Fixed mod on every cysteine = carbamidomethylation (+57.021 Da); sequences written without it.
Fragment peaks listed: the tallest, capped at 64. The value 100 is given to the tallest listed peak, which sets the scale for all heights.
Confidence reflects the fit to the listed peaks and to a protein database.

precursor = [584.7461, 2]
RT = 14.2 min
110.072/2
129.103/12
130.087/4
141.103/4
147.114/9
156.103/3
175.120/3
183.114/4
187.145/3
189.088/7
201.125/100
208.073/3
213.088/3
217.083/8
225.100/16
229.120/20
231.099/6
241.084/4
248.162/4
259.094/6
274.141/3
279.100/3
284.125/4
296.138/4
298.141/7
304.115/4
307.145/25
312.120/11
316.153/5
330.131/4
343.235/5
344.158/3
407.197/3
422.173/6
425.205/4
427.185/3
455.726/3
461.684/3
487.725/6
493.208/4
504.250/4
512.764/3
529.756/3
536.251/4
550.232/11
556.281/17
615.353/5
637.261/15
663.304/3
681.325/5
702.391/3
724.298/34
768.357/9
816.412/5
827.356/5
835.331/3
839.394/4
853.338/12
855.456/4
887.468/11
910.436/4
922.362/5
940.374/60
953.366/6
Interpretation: DISESSGADCK
Probability: 0.99
Mods: only the fixed ones
Chemical formula: C44H73N13O22S
Theoretical neutral mass: 1167.4714 Da
Backbone bonds with an ion: 9 of 10
Observed mass: 1167.478 Da
Specificity: one end was not made by the enzyme
Identified fragments:
129.103  y(1)-H2O
130.087  y(1)-NH3
147.114  y(1)
189.088  int. SE-CO
201.125  a(2)
217.083  int. SE
229.120  b(2)
298.141  b(3)-H2O
304.115  int. SES
307.145  y(2)
316.153  b(3)
422.173  y(3)
461.684  y(9)-H2O^2+
493.208  y(4)
550.232  y(5)
637.261  y(6)
724.298  y(7)
835.331  y(8)-H2O
853.338  y(8)
922.362  y(9)-H2O
940.374  y(9)

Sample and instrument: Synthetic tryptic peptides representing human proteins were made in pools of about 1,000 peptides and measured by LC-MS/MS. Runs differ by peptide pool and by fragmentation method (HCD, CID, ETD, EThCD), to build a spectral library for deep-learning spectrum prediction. The sample: run type: standard; material: synthetic tryptic peptide pool. Fragment spectra were generated by HCD and measured on Orbitrap Fusion ETD. No biological sample was used; the peptides were synthesised.